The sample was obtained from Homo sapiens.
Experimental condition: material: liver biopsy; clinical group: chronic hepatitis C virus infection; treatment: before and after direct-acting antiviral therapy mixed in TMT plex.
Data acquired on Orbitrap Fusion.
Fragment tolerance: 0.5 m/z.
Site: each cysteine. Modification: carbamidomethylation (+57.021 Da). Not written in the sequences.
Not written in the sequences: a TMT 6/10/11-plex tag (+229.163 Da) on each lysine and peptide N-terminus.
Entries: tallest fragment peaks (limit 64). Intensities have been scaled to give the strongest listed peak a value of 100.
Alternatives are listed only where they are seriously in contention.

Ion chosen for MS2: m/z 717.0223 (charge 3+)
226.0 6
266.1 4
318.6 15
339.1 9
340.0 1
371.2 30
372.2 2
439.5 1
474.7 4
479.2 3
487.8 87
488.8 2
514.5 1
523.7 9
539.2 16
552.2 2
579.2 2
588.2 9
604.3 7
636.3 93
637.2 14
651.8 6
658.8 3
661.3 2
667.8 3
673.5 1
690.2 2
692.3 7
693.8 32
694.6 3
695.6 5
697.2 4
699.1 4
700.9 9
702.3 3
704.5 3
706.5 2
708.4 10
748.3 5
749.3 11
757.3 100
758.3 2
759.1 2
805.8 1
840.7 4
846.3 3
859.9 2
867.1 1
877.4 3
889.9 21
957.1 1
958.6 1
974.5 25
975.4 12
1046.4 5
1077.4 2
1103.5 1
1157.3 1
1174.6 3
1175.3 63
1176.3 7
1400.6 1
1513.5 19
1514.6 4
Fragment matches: y6²⁺ at 318.6, y3 at 371.2, y3+i at 372.2, y9²⁺ at 487.8, b7²⁺ at 523.7, y5 at 539.2, y6 at 636.3, y6+i at 637.2, b10-H3PO4²⁺ at 651.8, b4-H3PO4 at 661.3, b10²⁺ at 700.9, b11-H3PO4²⁺ at 708.4, b5-H3PO4 at 748.3, y7 at 749.3, b11²⁺ at 757.3, b4 at 759.1, b14-H3PO4²⁺ at 840.7, b5 at 846.3, b14²⁺ or b15-H3PO4²⁺ at 889.9, y9 at 974.5, b7 at 1046.4, b8-H3PO4 at 1077.4, y10 at 1103.5, y11 at 1174.6, b8 at 1175.3, b8+i at 1176.3, b11 at 1513.5, b11+i at 1514.6
Sequence: SQS[Phospho]FSEAEPQLPPAPVR
Confidence: 70%
Also possible: S[Phospho]QSFSEAEPQLPPAPVR (20%); SQSFS[Phospho]EAEPQLPPAPVR (10%)
Localization is not certain.
From protein: Tensin-1 (TNS1, Q9HBL0); Species: Homo sapiens; Neutral mass: 2148.045 Da